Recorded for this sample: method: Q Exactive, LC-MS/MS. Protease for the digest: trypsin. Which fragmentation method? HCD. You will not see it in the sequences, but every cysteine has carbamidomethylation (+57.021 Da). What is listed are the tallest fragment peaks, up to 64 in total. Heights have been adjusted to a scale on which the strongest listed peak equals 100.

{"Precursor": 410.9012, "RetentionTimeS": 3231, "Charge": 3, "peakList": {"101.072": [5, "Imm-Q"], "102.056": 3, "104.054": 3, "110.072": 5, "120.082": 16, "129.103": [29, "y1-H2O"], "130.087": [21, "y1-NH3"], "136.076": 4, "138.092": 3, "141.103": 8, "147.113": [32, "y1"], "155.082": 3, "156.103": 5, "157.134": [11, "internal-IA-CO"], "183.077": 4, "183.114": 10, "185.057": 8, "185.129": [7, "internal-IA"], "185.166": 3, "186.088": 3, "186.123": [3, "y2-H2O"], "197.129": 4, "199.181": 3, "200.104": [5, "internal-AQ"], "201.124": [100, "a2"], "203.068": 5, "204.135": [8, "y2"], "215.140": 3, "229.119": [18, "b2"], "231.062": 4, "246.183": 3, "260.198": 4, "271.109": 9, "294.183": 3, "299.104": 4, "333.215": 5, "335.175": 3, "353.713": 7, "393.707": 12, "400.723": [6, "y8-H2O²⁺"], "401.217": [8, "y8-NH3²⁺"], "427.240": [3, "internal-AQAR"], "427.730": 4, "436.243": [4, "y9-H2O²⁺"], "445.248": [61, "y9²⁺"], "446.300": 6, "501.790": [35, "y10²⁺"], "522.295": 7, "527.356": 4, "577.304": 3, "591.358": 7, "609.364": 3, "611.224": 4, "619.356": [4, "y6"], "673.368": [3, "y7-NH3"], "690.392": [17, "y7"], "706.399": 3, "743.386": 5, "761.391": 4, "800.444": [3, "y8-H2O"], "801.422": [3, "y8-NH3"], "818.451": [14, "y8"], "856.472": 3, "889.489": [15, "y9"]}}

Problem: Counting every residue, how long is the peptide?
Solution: The peptide has 12 residues.

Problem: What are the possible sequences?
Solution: {"DLIAQARTGTGK": "99%"}

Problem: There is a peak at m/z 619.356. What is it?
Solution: Peak at m/z 619.356, assigned y6: the last 6 residues (RTGTGK), charge 1+.

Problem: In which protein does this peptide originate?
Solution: ATP-dependent RNA helicase DDX50 (DDX50, Q9BQ39), residues 176 to 187 (not unique: other genes encoding it, 1).